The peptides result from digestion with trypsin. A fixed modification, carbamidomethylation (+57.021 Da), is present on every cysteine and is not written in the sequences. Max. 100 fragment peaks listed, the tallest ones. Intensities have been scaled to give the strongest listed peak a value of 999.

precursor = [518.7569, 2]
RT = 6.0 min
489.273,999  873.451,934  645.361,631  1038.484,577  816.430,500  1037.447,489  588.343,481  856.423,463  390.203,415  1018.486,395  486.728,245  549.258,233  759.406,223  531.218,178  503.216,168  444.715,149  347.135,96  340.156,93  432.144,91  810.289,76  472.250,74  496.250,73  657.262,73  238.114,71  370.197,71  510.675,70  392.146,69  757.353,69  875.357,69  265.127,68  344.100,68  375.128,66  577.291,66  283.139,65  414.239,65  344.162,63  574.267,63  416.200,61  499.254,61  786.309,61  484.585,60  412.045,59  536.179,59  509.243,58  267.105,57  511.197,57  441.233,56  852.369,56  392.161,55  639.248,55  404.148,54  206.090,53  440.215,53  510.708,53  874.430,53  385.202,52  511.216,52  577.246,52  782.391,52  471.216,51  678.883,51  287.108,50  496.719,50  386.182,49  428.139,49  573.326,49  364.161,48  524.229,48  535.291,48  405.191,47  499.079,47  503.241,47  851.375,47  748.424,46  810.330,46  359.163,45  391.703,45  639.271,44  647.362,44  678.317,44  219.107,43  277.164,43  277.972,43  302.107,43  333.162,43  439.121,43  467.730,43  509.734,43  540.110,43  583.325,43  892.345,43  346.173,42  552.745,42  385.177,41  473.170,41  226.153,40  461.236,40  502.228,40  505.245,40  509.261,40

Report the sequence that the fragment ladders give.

The uncharged mass of the precursor at m/z 518.7569 (2+) is 1035.499 Da.

y ladder from the C-terminus, baseline water + proton = 19.018:
y? 390.203: +371.185 = a gap (residues unknown)
y? 489.273: +99.070 = V
y? 588.343: +99.070 = V
y? 645.361: +57.018 = G
y? 759.406: +114.045 = N
y? 816.430: +57.024 = G
y? 873.451: +57.021 = G
From the final y ion to the full peptide (MH+): 163.06 = Y

These steps get as far as YGGNGVV<371.185>, leaving the gaps open.

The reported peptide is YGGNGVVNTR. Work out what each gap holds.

NTR weighs 371.192, for the gap of 371.185.
The peptide's calculated mass is 1035.510 Da.

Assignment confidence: confident, 99%
Fragment matches:
489.27: y4
873.45: y9
645.36: y6
816.43: y8
588.34: y5
856.42: y9-NH3
390.20: y3
759.41: y7
531.22: b6-NH3
432.14: b5-NH3
472.25: y4-NH3
375.13: b4-NH3
392.16: b4
364.16: a4